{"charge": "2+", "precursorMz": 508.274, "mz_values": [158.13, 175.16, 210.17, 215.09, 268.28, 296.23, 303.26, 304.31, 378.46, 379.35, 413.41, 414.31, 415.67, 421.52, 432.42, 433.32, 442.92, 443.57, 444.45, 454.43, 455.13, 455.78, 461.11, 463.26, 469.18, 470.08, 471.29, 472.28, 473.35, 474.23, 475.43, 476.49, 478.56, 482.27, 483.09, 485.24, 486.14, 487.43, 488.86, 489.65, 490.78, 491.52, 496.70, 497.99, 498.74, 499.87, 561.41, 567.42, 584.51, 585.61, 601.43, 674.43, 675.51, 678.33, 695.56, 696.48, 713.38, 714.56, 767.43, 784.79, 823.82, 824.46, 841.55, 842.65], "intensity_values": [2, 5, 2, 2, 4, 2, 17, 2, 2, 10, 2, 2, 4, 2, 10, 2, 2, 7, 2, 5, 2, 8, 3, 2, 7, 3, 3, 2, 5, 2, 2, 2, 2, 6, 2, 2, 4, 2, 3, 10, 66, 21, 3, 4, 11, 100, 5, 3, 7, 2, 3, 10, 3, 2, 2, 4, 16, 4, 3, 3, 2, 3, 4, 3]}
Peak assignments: y1 = 175.16; y3 = 303.26; y4 = 432.42; y5 = 561.41; y6 = 674.43; b4 = 584.51; b5 = 713.38; b7 = 841.55; y4-H2O = 414.31; b4-NH3 = 567.42; b5-NH3 = 696.48; b6-NH3 = 767.43; b7-NH3 = 824.46; y4 isotope = 433.32; b4 isotope = 585.61; y6 isotope = 675.51; b5 isotope = 714.56; b7 isotope = 842.65
Peptide matches:
* [+57.0215]-QRLEEAGR (moderate, 65%)

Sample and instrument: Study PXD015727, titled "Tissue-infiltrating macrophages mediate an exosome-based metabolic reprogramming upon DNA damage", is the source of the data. The analysed material came from Mus musculus. Recorded for this sample: run type: fraction series; material: bone marrow-derived macrophage conditioned medium; medium: serum-free medium; time: 24 hours culture; extract: SDS-PAGE gel slices, in-gel trypsin digest. Digest: trypsin. Acquisition was done on LTQ Orbitrap. Fragment tolerance: 0.5 m/z.